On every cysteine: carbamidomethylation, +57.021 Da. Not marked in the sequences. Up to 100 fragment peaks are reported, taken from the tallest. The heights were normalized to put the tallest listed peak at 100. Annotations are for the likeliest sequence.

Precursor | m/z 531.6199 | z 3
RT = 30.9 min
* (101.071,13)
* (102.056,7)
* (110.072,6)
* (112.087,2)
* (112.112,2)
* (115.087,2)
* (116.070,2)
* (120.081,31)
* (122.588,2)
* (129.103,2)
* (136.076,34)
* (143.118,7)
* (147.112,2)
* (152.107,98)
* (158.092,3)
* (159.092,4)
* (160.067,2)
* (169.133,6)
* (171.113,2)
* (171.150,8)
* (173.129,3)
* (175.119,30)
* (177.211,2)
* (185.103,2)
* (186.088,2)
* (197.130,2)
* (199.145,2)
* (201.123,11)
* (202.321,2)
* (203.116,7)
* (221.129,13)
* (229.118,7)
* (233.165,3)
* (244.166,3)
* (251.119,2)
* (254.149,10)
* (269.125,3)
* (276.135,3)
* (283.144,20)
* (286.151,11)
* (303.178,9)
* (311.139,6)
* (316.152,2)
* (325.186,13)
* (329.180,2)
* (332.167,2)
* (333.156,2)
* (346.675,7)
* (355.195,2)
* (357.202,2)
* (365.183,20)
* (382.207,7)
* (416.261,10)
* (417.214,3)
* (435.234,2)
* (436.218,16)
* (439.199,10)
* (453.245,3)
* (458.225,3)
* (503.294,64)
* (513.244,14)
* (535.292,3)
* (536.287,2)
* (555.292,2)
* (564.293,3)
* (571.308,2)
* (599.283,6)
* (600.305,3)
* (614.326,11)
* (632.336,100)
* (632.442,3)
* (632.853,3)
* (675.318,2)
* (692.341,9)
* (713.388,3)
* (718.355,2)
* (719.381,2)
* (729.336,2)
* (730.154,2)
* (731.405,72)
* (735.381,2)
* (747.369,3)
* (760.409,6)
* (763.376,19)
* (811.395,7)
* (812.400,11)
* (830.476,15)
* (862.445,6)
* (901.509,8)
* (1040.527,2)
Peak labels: 632.336 y5, 731.405 y6, 503.294 y4, 136.076 imm. Y, 120.081 imm. F, 175.119 y1, 283.144 a2, 763.376 b6, 830.476 y7, 101.071 imm. Q, 325.186 int(GK(cr)A), 201.123 int(SI), 614.326 y5-H2O, 286.151 y2-NH3, 416.261 y3, 254.149 int(GK(cr)), 439.199 b3, 303.178 y2, 692.341 b5, 901.509 y8, 171.150 int(VV-CO), 346.675 b5++, 102.056 imm. E, 382.207 int(QGK(cr)), 143.118 int(AV-CO), 229.118 int(VE), 862.445 b7, 311.139 b2, 453.245 int(QGK(cr)A), 713.388 y6-H2O, 276.135 int(FQ), 173.129 int(SI-CO), 632.853 y11-H2O++, 458.225 int(ESIQ), 158.092 y1-NH3, 186.088 int(QG), 199.145 int(VV), 329.180 int(SIQ), 735.381 a6, 112.087 imm. R-NH3, 333.156 int(FQG), 357.202 y6-H2O++, 171.113 int(AV), 675.318 b5-NH3, 316.152 int(VES)
Call: YFQGK(cr)AVVESIQR
Confidence: near certain
Mods: crotonylation on K5 | Formula: C73H113N19O21 | Theoretical neutral mass: 1591.8358 Da | Error: +1.3 ppm | Bond coverage: 10 of 12 | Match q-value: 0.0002 | Protein's organism: Escherichia coli | Precursor neutral mass: 1591.838 Da | Order not fixed by the main ion series: Y1-F2, G4-K5

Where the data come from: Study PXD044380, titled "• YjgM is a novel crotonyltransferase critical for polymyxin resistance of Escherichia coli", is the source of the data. This one is from Escherichia coli. Recorded for this sample: material: whole-cell protein; genotype: wild type; extract: crotonyl-lysine peptide enrichment. Protease used: trypsin. The mass spectrometer used was Q Exactive, with HCD as the fragmentation method.